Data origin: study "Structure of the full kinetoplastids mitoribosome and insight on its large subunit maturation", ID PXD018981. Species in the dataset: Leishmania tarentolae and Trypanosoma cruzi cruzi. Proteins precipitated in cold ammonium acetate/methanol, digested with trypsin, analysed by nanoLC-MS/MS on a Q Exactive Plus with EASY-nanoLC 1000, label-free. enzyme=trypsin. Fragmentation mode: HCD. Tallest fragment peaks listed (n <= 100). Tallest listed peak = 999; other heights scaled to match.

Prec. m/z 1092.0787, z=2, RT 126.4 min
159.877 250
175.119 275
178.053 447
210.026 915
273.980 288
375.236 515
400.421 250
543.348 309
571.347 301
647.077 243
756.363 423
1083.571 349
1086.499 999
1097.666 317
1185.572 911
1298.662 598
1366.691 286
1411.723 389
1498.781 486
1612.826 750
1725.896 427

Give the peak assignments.
175.119 -> y1; 375.236 -> y3; 756.363 -> y6; 1086.499 -> y9; 1185.572 -> y10; 1298.662 -> y11; 1411.723 -> y12; 1498.781 -> y13; 1612.826 -> y14; 1725.896 -> y15; 571.347 -> b5; 1097.666 -> b10; 543.348 -> a5; 1083.571 -> parent-17^2+

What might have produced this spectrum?
KIDTLNSLLVAQMHEDLSR (confidence 0.99)

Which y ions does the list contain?
y1, y3, y6, y9, y10, y11, y12, y13, y14 and y15.

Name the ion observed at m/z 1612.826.
You are looking at y14 at m/z 1612.826, which corresponds to the last 14 residues (NSLLVAQMHEDLSR), charge 1+.

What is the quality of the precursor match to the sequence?
The calculated m/z is 1092.0781, so the error is +0.6 ppm.